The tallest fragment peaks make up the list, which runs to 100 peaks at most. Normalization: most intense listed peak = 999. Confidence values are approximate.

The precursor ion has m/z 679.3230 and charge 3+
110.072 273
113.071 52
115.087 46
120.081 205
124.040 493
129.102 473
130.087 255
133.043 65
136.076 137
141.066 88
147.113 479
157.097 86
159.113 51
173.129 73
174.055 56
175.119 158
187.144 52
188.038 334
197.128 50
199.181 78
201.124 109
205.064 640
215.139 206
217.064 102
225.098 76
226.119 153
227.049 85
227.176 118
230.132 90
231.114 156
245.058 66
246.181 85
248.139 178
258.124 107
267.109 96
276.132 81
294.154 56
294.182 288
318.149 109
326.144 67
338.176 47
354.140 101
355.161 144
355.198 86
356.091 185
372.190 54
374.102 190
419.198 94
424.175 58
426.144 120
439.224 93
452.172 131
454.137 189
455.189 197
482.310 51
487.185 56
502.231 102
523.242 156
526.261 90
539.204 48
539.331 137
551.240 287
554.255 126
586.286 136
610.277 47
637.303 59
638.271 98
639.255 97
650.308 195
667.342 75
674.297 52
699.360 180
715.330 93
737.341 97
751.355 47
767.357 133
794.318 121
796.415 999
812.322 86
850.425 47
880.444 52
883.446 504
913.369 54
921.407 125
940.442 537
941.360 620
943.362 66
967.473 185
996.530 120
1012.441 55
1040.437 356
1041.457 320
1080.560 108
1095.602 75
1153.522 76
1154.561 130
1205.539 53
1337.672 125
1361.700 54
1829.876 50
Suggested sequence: C(pyrocam)TEITSHEVISPC(cam)GHVVK
Assignment confidence: likely
Ions assigned: 110.072 is H immonium | 129.102 is y1-18 | 130.087 is y1-17 | 133.043 is C(cam) immonium | 147.113 is y1 | 173.129 is y3^2 | 217.064 is a2 | 227.049 is b2-18 | 245.058 is b2 | 246.181 is y2 | 294.154 is GHV internal | 326.144 is TSH internal | 354.140 is SHE internal | 356.091 is b3-18 | 374.102 is b3 | 452.172 is PC(cam)GH internal | 455.189 is TSHE internal | 482.310 is y4 | 487.185 is b4 | 539.331 is y5 | 551.240 is PC(cam)GHV internal | 650.308 is PC(cam)GHVV internal | 699.360 is y6 | 794.318 is b7-18 | 796.415 is y7 | 812.322 is b7 | 883.446 is y8 | 913.369 is a8 | 941.360 is b8 | 996.530 is y9 | 1012.441 is a9 | 1040.437 is b9 | 1095.602 is y10 | 1153.522 is b10 | 1361.700 is y12

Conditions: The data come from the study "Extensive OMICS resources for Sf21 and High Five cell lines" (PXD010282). The study covers Spodoptera frugiperda and Trichoplusia ni. Experimental condition: strain: Sf21; material: cells; extract: tryptic peptides, high pH reversed-phase prefractionated; method: MaxQuant Andromeda peak list, HCD FTMS. Protease used: trypsin. Note that fragments of known charge are reported as if singly charged.